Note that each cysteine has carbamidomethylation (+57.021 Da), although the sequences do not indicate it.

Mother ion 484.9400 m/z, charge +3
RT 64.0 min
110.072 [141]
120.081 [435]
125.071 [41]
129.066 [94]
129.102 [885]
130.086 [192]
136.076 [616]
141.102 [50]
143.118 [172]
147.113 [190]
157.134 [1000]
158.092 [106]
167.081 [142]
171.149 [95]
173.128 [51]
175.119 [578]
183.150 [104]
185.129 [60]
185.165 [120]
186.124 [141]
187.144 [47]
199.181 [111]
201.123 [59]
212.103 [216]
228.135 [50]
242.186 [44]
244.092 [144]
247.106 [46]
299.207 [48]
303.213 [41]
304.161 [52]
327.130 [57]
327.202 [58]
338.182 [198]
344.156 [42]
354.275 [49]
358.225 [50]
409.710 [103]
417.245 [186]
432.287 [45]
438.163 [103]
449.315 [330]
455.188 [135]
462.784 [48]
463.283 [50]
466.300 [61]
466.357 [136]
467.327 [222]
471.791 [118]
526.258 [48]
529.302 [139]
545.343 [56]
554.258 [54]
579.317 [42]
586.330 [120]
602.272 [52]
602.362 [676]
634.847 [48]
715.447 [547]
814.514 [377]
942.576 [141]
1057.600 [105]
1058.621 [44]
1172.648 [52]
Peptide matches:
* AIPNN[+0.9840]QVLGKIER, very likely, 90%
Chemical formula: C63H109N19O20; Precursor error: -7.9 ppm; Protein match: Endothelial differentiation-related factor 1 (EDF1, O60869); Organism: Homo sapiens; Neutral mass: 1451.798 Da
Fragment ions:
175.119 y1
304.161 y2
417.245 y3
545.343 y4
602.362 y5
715.447 y6
358.225 y6++
814.514 y7
942.576 y8
471.791 y8++
1057.600 y9
529.302 y9++
586.330 y10++
634.847 y11++
185.129 b2
158.092 y1-NH3
462.784 y8-H2O++
463.283 y8-NH3++
157.134 a2
186.124 internal GK
212.103 internal PN
228.135 internal QV
242.186 internal KI
244.092 internal N[+0.9840]Q
299.207 internal LGK
327.130 internal PNN[+0.9840]
455.188 internal PNN[+0.9840]Q
554.258 internal PNN[+0.9840]QV

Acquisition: Origin (species): Homo sapiens. Sample conditions: strain: HUVEC (primary human umbilical vein endothelial cells); material: endothelial cells; treatment: interleukin 1-beta; extract: nuclear protein fraction; method: label-free DDA, Q Exactive. Peptides were produced with trypsin as the protease. Fragmented by HCD.